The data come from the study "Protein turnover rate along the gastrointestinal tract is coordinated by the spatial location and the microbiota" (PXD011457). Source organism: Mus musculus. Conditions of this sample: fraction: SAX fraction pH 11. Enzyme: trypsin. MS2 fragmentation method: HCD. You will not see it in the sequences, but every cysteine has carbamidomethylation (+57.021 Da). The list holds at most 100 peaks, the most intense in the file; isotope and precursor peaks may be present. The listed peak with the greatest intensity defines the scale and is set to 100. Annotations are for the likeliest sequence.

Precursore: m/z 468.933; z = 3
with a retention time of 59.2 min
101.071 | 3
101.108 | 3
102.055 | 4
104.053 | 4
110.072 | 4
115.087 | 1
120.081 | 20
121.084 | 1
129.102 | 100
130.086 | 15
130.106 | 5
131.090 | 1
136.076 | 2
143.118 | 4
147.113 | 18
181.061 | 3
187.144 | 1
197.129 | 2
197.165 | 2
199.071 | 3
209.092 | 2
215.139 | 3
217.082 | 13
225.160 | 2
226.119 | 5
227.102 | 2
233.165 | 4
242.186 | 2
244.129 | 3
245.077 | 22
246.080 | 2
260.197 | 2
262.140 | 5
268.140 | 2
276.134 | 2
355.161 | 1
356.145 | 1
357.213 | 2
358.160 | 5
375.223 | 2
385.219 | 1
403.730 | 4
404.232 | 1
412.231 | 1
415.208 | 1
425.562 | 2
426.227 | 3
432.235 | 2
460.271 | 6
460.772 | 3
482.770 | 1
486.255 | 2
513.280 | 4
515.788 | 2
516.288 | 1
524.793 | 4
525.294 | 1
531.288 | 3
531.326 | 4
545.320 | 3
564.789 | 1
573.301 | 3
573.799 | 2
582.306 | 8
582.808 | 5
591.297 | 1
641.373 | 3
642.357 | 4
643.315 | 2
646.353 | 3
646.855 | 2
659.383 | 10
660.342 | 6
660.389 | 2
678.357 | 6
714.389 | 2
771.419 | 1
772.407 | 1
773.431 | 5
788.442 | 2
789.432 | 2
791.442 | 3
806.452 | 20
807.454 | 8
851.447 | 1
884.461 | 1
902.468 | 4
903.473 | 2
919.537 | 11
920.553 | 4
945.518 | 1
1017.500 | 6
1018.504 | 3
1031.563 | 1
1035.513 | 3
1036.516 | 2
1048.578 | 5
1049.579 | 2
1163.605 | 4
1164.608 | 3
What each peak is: 147.113 -> y1; 262.140 -> y2; 375.223 -> y3; 531.326 -> y4; 659.383 -> y5; 806.452 -> y6; 403.730 -> y6++; 919.537 -> y7; 460.271 -> y7++; 1048.578 -> y8; 524.793 -> y8++; 1163.605 -> y9; 582.306 -> y9++; 646.353 -> y10++; 242.186 -> b2; 357.213 -> b3; 486.255 -> b4; 515.788 -> b8++; 129.102 -> y1-H2O; 130.086 -> y1-NH3; 244.129 -> y2-H2O; 641.373 -> y5-H2O; 642.357 -> y5-NH3; 788.442 -> y6-H2O; 789.432 -> y6-NH3; 573.301 -> y9-H2O++; 225.160 -> b2-NH3; 358.160 -> N(+0.98)EL internal; 385.219 -> RLD internal; 432.235 -> FQR internal; 513.280 -> QRLD internal; 545.320 -> LFQR internal; 101.071 -> imm. Q; 101.108 -> imm. K; 102.055 -> imm. E; 120.081 -> imm. F; 121.084 -> imm. F 13C; 130.106 -> y1-H2O 13C; 131.090 -> y1-NH3 13C; 404.232 -> y6++ 13C; 460.772 -> y7++ 13C; 516.288 -> b8++ 13C; 525.294 -> y8++ 13C; 573.799 -> y9-H2O++ 13C; 582.808 -> y9++ 13C; 646.855 -> y10++ 13C; 660.389 -> y5 13C; 807.454 -> y6 13C; 1049.579 -> y8 13C; 1164.608 -> y9 13C
Match: LKN(+0.98)ELFQRLDK (firm)
Modified residues: deamidation on N3 | Calculated monoisotopic mass: 1403.7773 Da | Share of listed intensity explained: 67% | Backbone bonds with an ion: 10 of 10 | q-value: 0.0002 | Protein: Hydroxyacyl-coenzyme A dehydrogenase, mitochondrial (Hadh, Q61425) | Protein's organism: Mus musculus | Neutral mass: 1403.777 Da